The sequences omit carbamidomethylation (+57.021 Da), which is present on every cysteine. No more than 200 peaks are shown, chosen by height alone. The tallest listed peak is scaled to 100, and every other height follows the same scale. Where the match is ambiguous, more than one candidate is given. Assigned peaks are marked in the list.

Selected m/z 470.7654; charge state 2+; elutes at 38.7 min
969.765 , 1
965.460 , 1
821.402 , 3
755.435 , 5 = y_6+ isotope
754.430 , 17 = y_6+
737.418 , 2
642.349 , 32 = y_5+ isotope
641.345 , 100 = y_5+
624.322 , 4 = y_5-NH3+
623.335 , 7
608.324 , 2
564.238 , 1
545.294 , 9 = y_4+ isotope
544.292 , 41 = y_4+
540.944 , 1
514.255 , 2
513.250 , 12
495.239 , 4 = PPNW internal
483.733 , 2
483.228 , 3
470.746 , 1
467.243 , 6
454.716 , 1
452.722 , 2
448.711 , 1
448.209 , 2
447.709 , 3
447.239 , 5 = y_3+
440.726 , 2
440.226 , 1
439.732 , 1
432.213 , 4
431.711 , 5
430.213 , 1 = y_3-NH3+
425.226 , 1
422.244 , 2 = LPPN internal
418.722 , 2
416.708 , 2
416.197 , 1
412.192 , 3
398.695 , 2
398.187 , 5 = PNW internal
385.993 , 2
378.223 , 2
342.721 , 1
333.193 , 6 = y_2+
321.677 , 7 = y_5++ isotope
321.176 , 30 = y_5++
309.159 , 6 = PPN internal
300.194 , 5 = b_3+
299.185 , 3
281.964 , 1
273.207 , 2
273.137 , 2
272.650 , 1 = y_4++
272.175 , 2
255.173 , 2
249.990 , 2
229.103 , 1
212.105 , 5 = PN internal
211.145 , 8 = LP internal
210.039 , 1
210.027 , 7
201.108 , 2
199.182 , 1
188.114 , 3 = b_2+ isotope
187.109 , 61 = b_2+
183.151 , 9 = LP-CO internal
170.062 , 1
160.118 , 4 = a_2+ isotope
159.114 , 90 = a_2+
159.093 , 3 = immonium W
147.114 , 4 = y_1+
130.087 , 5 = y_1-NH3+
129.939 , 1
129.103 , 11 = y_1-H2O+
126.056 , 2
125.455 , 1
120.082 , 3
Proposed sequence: SVLPPNWK (very strong, 99%)
Formula: C45H69N11O11
Error: -1.7 ppm
Cleavages seen: 6 of 7
From protein: Small ribosomal subunit protein uS15 (LOC113500060, A0A7E5W784)
Species: Trichoplusia ni
Residues whose order the peaks leave open: S1-V2

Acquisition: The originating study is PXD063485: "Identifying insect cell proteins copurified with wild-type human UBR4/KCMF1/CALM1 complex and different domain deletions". Sampled organism(s): Trichoplusia ni. Protease: trypsin. Peptides were fragmented with HCD and the spectra were recorded on Orbitrap Exploris 480.